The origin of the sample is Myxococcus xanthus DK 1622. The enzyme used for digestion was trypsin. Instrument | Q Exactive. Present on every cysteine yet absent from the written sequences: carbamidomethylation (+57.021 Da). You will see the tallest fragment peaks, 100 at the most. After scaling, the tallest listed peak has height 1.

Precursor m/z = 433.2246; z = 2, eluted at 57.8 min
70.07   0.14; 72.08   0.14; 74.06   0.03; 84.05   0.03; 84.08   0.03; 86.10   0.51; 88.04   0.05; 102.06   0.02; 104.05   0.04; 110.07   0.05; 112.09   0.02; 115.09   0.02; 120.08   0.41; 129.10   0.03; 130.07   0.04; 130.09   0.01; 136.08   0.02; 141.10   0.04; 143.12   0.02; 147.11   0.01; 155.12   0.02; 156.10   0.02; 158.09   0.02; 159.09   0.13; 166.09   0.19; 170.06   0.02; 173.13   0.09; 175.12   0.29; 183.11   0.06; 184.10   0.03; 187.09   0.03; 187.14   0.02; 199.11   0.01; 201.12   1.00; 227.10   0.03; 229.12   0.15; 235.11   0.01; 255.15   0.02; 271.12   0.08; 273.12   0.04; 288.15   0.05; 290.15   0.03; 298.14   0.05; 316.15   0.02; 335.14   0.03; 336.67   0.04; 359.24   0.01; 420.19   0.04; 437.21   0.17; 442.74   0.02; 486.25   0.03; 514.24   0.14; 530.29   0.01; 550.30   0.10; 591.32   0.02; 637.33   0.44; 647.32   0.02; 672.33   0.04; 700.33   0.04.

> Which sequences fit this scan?
DLSLFDR
Certainty: 99%

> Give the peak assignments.
86.10 = imm. L/I | 88.04 = a1 | 112.09 = imm. R-NH3 | 120.08 = imm. F | 158.09 = y1-NH3 | 175.12 = y1 | 201.12 = a2 | 229.12 = b2 | 273.12 = y2-NH3 | 290.15 = y2 | 298.14 = b3-H2O | 316.15 = b3 | 420.19 = y3-NH3 | 437.21 = y3 | 550.30 = y4 | 637.33 = y5

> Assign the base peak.
The ion a2 gives the peak at m/z 201.12; it corresponds to the first 2 residues (DL), charge 1+, minus CO.